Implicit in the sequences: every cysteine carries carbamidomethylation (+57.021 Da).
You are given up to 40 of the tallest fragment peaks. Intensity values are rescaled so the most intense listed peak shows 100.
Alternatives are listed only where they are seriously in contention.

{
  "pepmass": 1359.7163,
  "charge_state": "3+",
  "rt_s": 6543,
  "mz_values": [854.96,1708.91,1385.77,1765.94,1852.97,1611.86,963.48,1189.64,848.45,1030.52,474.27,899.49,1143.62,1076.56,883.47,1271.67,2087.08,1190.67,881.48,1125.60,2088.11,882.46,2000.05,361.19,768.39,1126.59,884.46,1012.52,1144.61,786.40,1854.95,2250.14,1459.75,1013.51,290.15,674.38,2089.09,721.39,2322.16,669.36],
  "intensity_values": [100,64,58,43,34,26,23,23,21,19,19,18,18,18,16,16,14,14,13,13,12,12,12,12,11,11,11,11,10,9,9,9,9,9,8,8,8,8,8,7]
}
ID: [Gln->pyro-Glu]-QDLTQSLIM[Oxidation]IQPILYAYSFSGPPEPVLLDSSSILADR (strong)
Calculated monoisotopic mass: 4076.0704 Da
Precursor error: +13.9 ppm
Bonds covered: 17 of 36
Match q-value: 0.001
From protein: Protein transport protein Sec23A (SEC23A, Q15436)
Position in protein: 610-646
Organism: Homo sapiens
Observed mass: 4076.127 Da
Residues whose order the peaks leave open: Q1-I8, M9-A16, P23-E24, P25-V26, S32-I33, D36-R37
Peak identities:
290.15: y2
361.19: y3
474.27: y4
674.38: y6
721.39: int PILYAY
848.45: y8
854.96: y16^2
882.46: b8
883.47: y17^2
963.48: y9
1076.56: y10
1189.64: y11
1271.67: y12-NH3
1385.77: y13
1459.75: y27-NH3^2
1611.86: y15
1708.91: y16
1765.94: y17
1852.97: y18
2000.05: y19
2087.08: y20
2250.14: y21

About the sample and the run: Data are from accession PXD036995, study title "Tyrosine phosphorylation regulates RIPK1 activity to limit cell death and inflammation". Taxon: Homo sapiens. Conditions of this sample: strain: HEK293T; material: cells; genotype: overexpression of Flag-tagged human RIPK1; treatment: anti-Flag pull-down of Flag-RIPK1; extract: anti-Flag immunoprecipitate, in-gel tryptic digest. The enzyme used for digestion was trypsin. Instrument: Orbitrap Fusion (fragmentation by HCD).